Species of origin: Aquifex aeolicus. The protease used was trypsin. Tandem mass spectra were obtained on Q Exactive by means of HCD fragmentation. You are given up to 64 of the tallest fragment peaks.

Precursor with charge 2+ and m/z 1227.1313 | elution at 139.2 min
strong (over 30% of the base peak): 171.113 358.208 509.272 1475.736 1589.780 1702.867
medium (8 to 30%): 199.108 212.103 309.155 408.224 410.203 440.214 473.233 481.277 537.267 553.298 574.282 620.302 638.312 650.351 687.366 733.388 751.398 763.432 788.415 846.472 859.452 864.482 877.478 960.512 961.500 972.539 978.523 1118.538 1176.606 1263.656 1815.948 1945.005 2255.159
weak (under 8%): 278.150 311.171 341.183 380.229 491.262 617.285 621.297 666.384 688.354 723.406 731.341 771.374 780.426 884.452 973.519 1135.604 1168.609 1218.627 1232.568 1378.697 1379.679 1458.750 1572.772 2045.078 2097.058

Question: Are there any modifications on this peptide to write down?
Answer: No, none.

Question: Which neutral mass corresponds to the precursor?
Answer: Taking the proton mass 1.00728 off the m/z and then multiplying by 2 gives 2452.248 Da.

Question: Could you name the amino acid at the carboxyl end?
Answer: That is lysine (K).

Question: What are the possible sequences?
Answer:
  TPPNVEILNPDQYIATITDPNK (confident)

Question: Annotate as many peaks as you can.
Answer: a2 = 171.113; b2 = 199.108; int PN = 212.103; b3-H2O = 278.150; int PPN = 309.155; int PNV = 311.171; y3-NH3 = 341.183; y3 = 358.208; int PPNV = 408.224; b4 = 410.203; int PNVE = 440.214; y4 = 473.233; a5 = 481.277; b5-H2O = 491.262; b5 = 509.272; int PPNVE = 537.267; int PNVEI = 553.298; y5 = 574.282; b6-H2O = 620.302; b6 = 638.312; int PPNVEI = 650.351; int PNVEIL = 666.384; y6 = 687.366; a7 = 723.406; b7-H2O = 733.388; b7 = 751.398; y7 = 788.415; b8-H2O = 846.472; y8 = 859.452; b8 = 864.482; b9-H2O = 960.512; b9-NH3 = 961.500; y9 = 972.539; b9 = 978.523; y10 = 1135.604; y21++ = 1176.606; prec-NH3++ = 1218.627; y11 = 1263.656; y13 = 1475.736; y14 = 1589.780; y15 = 1702.867; y16 = 1815.948; y17 = 1945.005; y20 = 2255.159

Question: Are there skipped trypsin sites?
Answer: No site was missed.

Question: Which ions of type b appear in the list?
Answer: b2, b4, b5, b6, b7, b8 and b9.

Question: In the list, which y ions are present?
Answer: y3, y4, y5, y6, y7, y8, y9, y10, y11, y13, y14, y15, y16, y17, y20 and y21.

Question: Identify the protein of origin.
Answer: DNA-directed RNA polymerase subunit alpha (rpoA, O66483), residues 115 to 136.